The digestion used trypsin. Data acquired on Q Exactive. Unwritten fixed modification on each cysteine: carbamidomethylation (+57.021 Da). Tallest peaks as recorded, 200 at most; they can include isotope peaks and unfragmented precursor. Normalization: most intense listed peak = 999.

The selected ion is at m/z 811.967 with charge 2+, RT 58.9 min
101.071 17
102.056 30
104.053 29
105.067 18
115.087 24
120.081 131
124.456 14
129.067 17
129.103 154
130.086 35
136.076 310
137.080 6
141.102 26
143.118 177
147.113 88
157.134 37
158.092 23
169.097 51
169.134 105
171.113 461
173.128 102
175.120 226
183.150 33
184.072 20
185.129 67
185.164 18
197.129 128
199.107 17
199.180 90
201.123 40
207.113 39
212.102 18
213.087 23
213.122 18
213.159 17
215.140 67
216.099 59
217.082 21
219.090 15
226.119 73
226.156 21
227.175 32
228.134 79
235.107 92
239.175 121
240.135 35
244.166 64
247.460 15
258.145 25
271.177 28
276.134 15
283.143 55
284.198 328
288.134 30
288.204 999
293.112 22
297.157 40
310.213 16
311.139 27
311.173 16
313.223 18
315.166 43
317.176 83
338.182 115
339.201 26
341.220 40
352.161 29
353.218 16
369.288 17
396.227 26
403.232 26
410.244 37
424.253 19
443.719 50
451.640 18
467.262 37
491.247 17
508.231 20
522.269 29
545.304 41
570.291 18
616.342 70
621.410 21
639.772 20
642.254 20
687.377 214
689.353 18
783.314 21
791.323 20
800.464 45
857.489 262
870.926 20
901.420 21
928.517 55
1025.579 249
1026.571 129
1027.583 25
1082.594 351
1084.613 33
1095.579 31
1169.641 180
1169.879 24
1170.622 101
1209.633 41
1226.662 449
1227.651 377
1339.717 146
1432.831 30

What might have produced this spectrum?
VAIIGSGPAGLAAAADIR (secure, 99%)

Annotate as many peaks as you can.
288.204,y2
171.113,b2
1226.662,y14
1082.594,y12
284.198,b3
857.489,y9
1025.579,y11
175.120,y1
687.377,y7
1169.641,y13
143.118,a2
1339.717,y15
199.180,internal II-CO
226.119,internal GPA
616.342,y6
185.129,internal AI
928.517,y10
283.143,internal GPAG
169.097,internal PA
800.464,y8
315.166,internal IGSG
545.304,y5
1209.633,y14-NH3
410.244,internal PAGLA
157.134,internal AI-CO
240.135,internal IGS-H2O
227.175,internal II
271.177,y2-NH3
141.102,internal PA-CO
339.201,internal PAGL
403.232,y3
258.145,internal IGS
158.092,y1-NH3
101.071,internal AG-CO
129.067,internal AG

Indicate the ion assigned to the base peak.
The peak at m/z 288.204 is assigned to y2, which represents the last 2 residues (IR), charge 1+.

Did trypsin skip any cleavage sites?
None.